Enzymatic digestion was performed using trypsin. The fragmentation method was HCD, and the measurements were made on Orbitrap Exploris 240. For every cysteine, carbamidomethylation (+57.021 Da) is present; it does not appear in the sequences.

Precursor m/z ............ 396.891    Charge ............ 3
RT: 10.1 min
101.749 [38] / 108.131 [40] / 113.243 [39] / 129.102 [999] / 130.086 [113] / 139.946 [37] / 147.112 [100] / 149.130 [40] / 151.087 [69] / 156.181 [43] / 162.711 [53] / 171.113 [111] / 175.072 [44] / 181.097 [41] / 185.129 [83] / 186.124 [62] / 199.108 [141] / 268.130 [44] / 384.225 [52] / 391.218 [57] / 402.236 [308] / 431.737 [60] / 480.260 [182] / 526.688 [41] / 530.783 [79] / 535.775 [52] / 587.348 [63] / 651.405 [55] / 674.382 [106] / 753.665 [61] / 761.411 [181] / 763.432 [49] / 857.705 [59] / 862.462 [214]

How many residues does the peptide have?
Number of residues: 12.

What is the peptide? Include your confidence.
1. KTPTSSGKPSAK | confident

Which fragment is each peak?
129.102 [y1-H2O], 402.236 [y4], 862.462 [y9], 480.260 [y10^2], 761.411 [y8], 199.108 [int TP], 130.086 [y1-NH3], 171.113 [int TP-CO], 674.382 [y7], 147.112 [y1], 530.783 [y11^2], 587.348 [y6], 186.124 [int GK], 431.737 [y9^2], 391.218 [precursor-NH3^3], 384.225 [y4-H2O], 175.072 [int SS], 181.097 [int TP-H2O]

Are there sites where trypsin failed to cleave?
n = 1; after K1.

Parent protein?
DNA topoisomerase 2-beta (TOP2B, Q02880), residues 1316 to 1327.

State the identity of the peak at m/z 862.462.
m/z 862.462 is labelled y9, which refers to the last 9 residues (TSSGKPSAK), charge 1+.

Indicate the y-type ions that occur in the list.
y1, y4, y6, y7, y8, y9, y10 and y11.